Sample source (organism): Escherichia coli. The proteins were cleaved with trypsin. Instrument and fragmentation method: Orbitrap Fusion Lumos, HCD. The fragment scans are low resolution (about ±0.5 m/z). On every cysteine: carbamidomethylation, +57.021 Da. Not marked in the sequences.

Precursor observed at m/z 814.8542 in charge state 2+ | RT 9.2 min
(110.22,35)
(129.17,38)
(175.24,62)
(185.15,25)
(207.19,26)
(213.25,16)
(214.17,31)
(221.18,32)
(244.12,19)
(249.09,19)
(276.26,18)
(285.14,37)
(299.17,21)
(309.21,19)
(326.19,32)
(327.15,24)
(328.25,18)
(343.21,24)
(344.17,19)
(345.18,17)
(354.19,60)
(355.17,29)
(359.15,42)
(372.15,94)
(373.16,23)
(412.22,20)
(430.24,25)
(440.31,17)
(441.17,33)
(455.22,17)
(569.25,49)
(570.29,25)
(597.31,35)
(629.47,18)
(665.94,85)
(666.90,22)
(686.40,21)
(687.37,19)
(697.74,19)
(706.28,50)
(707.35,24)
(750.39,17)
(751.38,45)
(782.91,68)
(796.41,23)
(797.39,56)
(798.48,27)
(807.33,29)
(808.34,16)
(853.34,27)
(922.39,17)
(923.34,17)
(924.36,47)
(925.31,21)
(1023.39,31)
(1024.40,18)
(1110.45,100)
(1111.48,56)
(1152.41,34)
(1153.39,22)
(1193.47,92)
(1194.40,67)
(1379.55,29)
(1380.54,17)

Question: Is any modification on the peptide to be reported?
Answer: Yes, the peptide bears oxidation on M4.

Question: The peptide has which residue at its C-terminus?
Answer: It is arginine (R).

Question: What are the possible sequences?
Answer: SFHM[Oxidation]GEAFHQHER (firm)

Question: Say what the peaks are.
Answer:
imm(H) 110.22
y1 175.24
a2 207.19
b3-H2O 354.19
b3 372.15
b3 iso1 373.16
y3 441.17
y4 569.25
y10++ 629.47
y11++ 697.74
y5 706.28
y5 iso1 707.35
y6 853.34
b8 923.34
y7 924.36
y7 iso1 925.31
y9 1110.45
y9 iso1 1111.48

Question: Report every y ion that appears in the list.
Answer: y1, y3, y4, y5, y6, y7, y9, y10 and y11.

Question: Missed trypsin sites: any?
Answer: Missed sites: 0.